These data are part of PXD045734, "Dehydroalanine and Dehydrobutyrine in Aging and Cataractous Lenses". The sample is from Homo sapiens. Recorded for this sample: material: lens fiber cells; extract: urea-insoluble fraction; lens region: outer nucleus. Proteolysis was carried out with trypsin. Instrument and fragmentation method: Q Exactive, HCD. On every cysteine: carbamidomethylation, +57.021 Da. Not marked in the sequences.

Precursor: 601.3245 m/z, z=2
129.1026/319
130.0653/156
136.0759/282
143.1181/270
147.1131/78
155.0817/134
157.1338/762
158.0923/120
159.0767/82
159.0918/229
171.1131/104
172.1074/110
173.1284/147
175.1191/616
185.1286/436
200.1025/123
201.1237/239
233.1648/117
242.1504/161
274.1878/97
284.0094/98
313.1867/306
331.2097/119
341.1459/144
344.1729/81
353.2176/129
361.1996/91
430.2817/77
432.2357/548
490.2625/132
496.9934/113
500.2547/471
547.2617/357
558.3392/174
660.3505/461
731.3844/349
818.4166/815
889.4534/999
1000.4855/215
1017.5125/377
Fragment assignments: 157.1338 -> a2, 158.0923 -> y1-NH3, 159.0767 -> internal AS, 159.0918 -> Imm-W, 172.1074 -> internal QA-CO, 175.1191 -> y1, 185.1286 -> b2, 200.1025 -> internal QA, 242.1504 -> internal LQ, 313.1867 -> b3, 344.1729 -> y2-NH3, 361.1996 -> y2, 432.2357 -> y3, 500.2547 -> y9-H2O^2, 547.2617 -> y4, 660.3505 -> y5, 731.3844 -> y6, 818.4166 -> y7, 889.4534 -> y8, 1000.4855 -> y9-NH3, 1017.5125 -> y9
Peptide: ALQASALN[Deamidated]AWR
Confidence: 0.99
Not ruled out: none
Modifications: deamidation on N8
Molecular formula: C53H84N16O16
Calculated mass: 1200.6251 Da
Error: +7.8 ppm
Cleavages seen: 9 of 10
Protein match: Fructose-bisphosphate aldolase C (ALDOC, P09972)
Species: Homo sapiens
Neutral mass: 1200.634 Da
Stretches of unproven order: A1-L2